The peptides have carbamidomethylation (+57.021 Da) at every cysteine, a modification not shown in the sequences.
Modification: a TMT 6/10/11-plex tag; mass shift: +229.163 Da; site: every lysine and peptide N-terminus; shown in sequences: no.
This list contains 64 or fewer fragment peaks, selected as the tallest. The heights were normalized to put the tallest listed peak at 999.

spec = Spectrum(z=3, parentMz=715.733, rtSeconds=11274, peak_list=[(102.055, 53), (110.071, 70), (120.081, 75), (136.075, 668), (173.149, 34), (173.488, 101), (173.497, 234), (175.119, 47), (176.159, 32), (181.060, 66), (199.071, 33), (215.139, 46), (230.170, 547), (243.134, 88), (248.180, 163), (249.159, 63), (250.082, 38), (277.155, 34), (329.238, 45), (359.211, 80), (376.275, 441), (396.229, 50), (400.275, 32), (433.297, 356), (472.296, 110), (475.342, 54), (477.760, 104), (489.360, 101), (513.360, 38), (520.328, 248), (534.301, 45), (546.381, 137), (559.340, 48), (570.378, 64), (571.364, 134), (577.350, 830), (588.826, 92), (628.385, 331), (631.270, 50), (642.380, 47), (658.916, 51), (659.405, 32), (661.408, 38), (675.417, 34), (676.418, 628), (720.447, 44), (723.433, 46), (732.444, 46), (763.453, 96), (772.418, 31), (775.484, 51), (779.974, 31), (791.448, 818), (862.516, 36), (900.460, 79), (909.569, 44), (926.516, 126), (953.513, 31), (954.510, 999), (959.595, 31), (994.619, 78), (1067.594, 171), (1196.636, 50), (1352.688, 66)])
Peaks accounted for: {"376.275": "y1+ +K", "433.297": "y2+ +G", "520.328": "y3+ +S", "577.350": "y4+ +G", "676.418": "y5+ +V", "775.484": "y6+ +V", "862.516": "y7+ +S", "359.211": "b1+ +E", "472.296": "b2+ +L", "571.364": "b3+ +V", "628.385": "b4+ +G", "791.448": "b5+ +Y", "954.510": "b6+ +Y", "1067.594": "b7+ +I", "1196.636": "b8+ +E", "559.340": "y4-H2O+", "1352.688": "b10-H2O+", "763.453": "a5+", "926.516": "a6+", "215.139": "int IE-CO", "243.134": "int IE", "249.159": "int YI-CO", "277.155": "int YI", "102.055": "immonium E", "136.075": "immonium Y", "230.170": "tag ion"}
Peptide call: ELVGYYIESSVVGSGK [99%]
Modifications: only the fixed ones; Molecular formula: C92[13C]8H159N19[15N]2O30; Bonds covered: 15 of 15; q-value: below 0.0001; Neutral mass: 2144.177 Da; Order not fixed by the main ion series: none

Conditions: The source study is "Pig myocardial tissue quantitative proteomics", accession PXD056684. The sample comes from Sus scrofa domesticus. Experimental condition: strain: Large White; material: myocardial tissue. The proteins underwent trypsin digestion. Fragmentation was carried out by HCD, with Orbitrap Fusion as the instrument.